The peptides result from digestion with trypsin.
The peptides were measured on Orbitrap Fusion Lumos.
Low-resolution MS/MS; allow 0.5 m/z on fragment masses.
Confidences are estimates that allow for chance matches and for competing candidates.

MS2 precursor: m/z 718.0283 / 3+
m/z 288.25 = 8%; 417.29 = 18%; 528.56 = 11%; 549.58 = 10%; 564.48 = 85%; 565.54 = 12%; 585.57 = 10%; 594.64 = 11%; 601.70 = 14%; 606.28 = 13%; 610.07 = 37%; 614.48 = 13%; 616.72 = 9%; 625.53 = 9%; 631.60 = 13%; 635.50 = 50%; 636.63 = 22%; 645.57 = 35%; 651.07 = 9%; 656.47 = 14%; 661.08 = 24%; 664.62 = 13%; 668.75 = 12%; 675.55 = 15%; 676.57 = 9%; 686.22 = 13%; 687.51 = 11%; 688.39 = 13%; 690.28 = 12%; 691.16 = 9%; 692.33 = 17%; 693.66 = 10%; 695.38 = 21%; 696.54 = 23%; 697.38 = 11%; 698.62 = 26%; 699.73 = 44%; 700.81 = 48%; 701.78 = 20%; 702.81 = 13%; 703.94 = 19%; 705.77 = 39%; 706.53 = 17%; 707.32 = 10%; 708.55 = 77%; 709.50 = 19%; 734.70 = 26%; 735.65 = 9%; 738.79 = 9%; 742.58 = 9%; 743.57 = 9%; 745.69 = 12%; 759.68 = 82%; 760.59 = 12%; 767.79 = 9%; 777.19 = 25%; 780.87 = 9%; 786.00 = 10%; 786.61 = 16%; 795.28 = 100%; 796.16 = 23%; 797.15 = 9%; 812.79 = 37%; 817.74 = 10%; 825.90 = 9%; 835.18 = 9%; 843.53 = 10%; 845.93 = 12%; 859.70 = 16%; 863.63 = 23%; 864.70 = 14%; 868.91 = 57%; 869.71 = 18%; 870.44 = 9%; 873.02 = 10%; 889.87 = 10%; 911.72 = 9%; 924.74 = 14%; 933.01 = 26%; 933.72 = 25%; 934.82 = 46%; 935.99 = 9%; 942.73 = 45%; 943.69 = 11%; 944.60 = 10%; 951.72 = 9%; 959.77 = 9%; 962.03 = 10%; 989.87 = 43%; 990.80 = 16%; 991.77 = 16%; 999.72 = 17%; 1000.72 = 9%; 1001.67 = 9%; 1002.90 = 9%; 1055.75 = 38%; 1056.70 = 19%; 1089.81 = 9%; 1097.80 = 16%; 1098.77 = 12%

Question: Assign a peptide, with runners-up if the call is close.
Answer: HDIFTNDVLYAEVAFELR
Conf.: secure

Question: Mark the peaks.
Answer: {"y2": 288.25, "y3": 417.29, "b9²⁺": 528.56, "y9²⁺": 549.58, "y4": 564.48, "y4 M+1": 565.54, "y10²⁺": 606.28, "b10²⁺": 610.07, "b5": 614.48, "y5": 635.50, "y5 M+1": 636.63, "b11²⁺": 645.57, "y6": 734.70, "y6 M+1": 735.65, "b13²⁺": 759.68, "b14²⁺": 795.28, "b7": 843.53, "y7": 863.63, "y7 M+1": 864.70, "b15²⁺": 868.91, "y8": 934.82, "y8 M+1": 935.99, "b8": 942.73, "b8 M+1": 943.69, "b17²⁺": 989.87, "b9": 1055.75, "b9 M+1": 1056.70, "y9": 1097.80, "y9 M+1": 1098.77}

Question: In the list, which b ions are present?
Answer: b5, b7, b8, b9, b10, b11, b13, b14, b15 and b17.

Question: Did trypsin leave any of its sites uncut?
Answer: It has none.

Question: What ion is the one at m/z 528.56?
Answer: m/z 528.56 = b9²⁺; the first 9 residues (HDIFTNDVL), charge 2+.

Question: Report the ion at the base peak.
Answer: It is b14²⁺ at m/z 795.28: the first 14 residues (HDIFTNDVLYAEVA), charge 2+.